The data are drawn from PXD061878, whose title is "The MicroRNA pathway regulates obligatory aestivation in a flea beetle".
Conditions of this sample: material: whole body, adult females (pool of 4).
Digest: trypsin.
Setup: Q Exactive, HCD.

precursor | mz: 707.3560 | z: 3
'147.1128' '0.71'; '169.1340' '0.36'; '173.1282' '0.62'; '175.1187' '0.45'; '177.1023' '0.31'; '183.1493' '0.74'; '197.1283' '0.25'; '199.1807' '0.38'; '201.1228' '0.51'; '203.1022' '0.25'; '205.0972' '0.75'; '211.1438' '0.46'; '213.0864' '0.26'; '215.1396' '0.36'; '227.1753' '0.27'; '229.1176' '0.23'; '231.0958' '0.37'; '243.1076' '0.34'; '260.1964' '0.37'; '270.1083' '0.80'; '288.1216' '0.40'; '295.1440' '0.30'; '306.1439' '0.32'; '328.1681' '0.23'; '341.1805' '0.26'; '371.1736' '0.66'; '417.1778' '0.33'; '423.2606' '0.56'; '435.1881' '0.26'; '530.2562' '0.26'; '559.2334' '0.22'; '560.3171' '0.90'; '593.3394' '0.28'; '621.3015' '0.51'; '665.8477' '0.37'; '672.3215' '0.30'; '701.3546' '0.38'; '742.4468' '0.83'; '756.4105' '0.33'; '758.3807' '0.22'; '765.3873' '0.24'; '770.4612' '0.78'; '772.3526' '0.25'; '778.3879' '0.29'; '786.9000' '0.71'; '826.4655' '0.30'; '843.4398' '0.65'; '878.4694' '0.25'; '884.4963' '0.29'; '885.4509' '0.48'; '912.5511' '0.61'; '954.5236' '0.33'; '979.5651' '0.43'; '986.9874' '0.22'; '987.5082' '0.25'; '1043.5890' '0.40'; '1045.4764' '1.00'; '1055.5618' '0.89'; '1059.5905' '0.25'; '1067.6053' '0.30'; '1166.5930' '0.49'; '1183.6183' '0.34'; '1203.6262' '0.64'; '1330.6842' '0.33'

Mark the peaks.
147.11 y1 +K
260.20 y2 +L
423.26 y3 +Y
560.32 y4 +H
770.46 y6 +PI
884.50 y7 +N
1055.56 y9 +GN
1183.62 y10 +Q
1330.68 y11 +F
665.85 y11++
758.38 y13++ +NA
786.90 y14++ +G
843.44 y15++ +L
986.99 y18++ +GTE
205.10 b2 +FG
306.14 b3 +T
435.19 b4 +E
1166.59 y10-NH3
778.39 y14-NH3++
417.18 b4-H2O
530.26 b5-H2O
772.35 b8-H2O
177.10 a2
183.15 int. PI-CO
203.10 int. TE-CO
211.14 int. PI
213.09 int. TE-H2O
231.10 int. TE
243.11 int. GNA

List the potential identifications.
FGTELGNAFQGNNPIHYLK (firm, 99%)

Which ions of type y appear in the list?
y1, y2, y3, y4, y6, y7, y9, y10, y11, y13, y14, y15 and y18.